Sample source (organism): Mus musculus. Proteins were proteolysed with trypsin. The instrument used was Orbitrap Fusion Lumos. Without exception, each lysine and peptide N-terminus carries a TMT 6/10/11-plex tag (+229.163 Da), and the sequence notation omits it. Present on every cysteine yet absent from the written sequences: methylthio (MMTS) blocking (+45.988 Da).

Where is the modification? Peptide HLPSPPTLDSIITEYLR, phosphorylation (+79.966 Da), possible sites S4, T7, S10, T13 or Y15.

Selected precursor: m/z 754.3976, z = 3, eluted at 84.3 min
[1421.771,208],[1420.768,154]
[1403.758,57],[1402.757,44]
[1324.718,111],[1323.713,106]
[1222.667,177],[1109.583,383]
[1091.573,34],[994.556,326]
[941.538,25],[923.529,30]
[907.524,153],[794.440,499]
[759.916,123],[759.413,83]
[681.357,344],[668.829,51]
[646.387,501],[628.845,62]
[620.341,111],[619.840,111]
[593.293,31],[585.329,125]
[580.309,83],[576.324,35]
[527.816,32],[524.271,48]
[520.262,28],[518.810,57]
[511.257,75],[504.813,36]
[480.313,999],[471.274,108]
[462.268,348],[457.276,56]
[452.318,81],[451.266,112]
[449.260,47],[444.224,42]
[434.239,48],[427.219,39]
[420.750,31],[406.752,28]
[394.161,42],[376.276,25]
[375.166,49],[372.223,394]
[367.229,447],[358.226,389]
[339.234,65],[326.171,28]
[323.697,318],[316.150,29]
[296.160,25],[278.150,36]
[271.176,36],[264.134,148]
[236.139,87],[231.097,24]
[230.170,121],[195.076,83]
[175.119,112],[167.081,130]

It is on S4, making the peptide HLPS[Phospho]PPTLDSIITEYLR. Evidence: y13++ at 759.413, y11 at 1323.713 and y12 at 1420.768. Fits S4. Does not fit T7. On the basis of y8 at 994.556, y9 at 1109.583 and y10 at 1222.667, the site that fits is S4, not S10. Checked against y5 at 681.357, y6 at 794.440 and y9 at 1109.583: S4 fits, no fit for T13.

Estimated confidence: 99%
Annotation:
  480.31 b2
  646.39 b4-H3PO4
  794.44 y6
  367.23 b1
  372.22 b5-H3PO4++
  1109.58 y9
  681.36 y5
  994.56 y8
  323.70 b4-H3PO4++
  1421.77 y12 13C
  1222.67 y10
  1420.77 y12
  907.52 y7
  585.33 b9-H3PO4++
  759.92 y13++ 13C
  230.17 whole tag
  175.12 y1
  451.27 y3
  1324.72 y11 13C
  471.27 b7-H3PO4++
  1323.71 y11
  759.41 y13++
  580.31 y4
  452.32 a2
  511.26 b7-H2O++
  339.23 a1
  628.85 b10-H3PO4++
  1403.76 y12-H2O 13C
  668.83 b10-H2O++
  524.27 PPTLD internal
  434.24 y3-NH3
  1402.76 y12-H2O
  394.16 TEY internal
  427.22 PTLD internal
  271.18 y2-NH3
  278.15 PPT-H2O internal
  1091.57 y9-H2O
  527.82 b8-H3PO4++
  420.75 b6-H3PO4++
  316.15 LDS internal
  520.26 b7++
  296.16 PPT internal
  941.54 b7-H3PO4
  231.10 TE internal